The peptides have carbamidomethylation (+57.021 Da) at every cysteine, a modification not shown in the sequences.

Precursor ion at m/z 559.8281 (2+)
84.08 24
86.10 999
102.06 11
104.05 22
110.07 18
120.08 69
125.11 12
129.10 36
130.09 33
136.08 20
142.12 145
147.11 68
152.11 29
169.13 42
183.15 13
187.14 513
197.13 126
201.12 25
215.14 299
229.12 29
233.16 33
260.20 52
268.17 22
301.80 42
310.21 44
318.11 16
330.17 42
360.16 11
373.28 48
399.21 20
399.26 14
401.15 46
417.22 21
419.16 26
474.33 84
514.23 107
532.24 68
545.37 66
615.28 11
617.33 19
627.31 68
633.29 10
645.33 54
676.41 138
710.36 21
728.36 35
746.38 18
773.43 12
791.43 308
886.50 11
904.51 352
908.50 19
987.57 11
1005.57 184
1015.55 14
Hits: {"ITLDMATLIK": 0.99}
Modified residues: none | Theoretical neutral mass: 1117.6417 Da | Error: -0.0 ppm | Backbone bonds with an ion: 9 of 9 | Source protein: V-type proton ATPase catalytic subunit A (SMACR_07533, A0A8S8ZUJ3) | Position in protein: 726-735 | Taxon: Sordaria macrospora | Measured neutral mass: 1117.642 Da
Fragment annotation:
84.08  imm K-NH3
86.10  imm L/I
104.05  imm M
129.10  y1-H2O
130.09  y1-NH3
147.11  y1
187.14  a2
197.13  b2-H2O
201.12  internal-LD-CO
215.14  b2
229.12  internal-LD
260.20  y2
310.21  b3-H2O
318.11  internal-DMA
330.17  internal-TLD
360.16  internal-LDM
373.28  y3
399.26  internal-ATLI
417.22  internal-MATL
419.16  internal-DMAT
474.33  y4
545.37  y5
617.33  a6
627.31  b6-H2O
645.33  b6
676.41  y6
728.36  b7-H2O
746.38  b7
773.43  y7-H2O
791.43  y7
886.50  y8-H2O
904.51  y8
1005.57  y9

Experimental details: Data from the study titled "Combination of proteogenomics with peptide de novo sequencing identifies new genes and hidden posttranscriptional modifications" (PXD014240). Species of origin: Sordaria macrospora. The protease here was trypsin.